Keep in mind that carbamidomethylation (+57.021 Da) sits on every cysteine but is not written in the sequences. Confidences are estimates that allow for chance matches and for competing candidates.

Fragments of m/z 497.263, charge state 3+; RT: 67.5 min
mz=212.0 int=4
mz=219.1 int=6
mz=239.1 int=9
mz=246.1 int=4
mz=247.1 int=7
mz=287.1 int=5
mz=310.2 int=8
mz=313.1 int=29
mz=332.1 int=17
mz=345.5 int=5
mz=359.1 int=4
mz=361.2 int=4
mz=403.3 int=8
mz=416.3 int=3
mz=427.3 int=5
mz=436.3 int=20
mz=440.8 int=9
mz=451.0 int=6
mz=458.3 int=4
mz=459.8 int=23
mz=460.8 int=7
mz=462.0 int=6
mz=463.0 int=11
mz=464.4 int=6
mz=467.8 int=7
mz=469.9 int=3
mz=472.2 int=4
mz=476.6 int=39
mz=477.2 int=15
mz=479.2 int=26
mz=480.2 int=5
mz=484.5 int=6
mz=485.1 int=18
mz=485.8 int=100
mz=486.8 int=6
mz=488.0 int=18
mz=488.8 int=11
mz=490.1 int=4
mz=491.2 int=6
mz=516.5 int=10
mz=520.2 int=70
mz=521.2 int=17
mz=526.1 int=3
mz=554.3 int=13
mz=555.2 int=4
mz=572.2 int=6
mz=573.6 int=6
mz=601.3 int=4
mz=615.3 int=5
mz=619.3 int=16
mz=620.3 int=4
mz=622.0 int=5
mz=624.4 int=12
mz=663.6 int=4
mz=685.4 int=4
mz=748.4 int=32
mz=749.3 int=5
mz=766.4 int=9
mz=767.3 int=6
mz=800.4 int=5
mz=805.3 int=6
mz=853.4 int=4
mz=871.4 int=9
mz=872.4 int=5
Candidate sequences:
  EITDILDAVGNTTK (80%)
  EITDLLDAVGNTTK (15%)
The sequence fits with Ile and with Leu.
Precursor neutral mass: 1488.767 Da
Matched peaks (top candidate): y3-NH3+ 332.1; y8++ 403.3; b8++ 436.3; y9++ 459.8; y4+ 463.0; b9-H2O++ 476.6; b9++ 485.8; y10++ 516.5; y5+ 520.2; y5+ 13C 521.2; b5-H2O+ 554.3; b5-H2O+ 13C 555.2; b5+ 572.2; y6-H2O+ 601.3; y6+ 619.3; y6+ 13C 620.3; y12++ 624.4; b6+ 685.4; b7+ 800.4; y8+ 805.3; b8+ 871.4; b8+ 13C 872.4

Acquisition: Digested with trypsin. Peptides were fragmented with CID. Fragment tolerance: 0.5 m/z.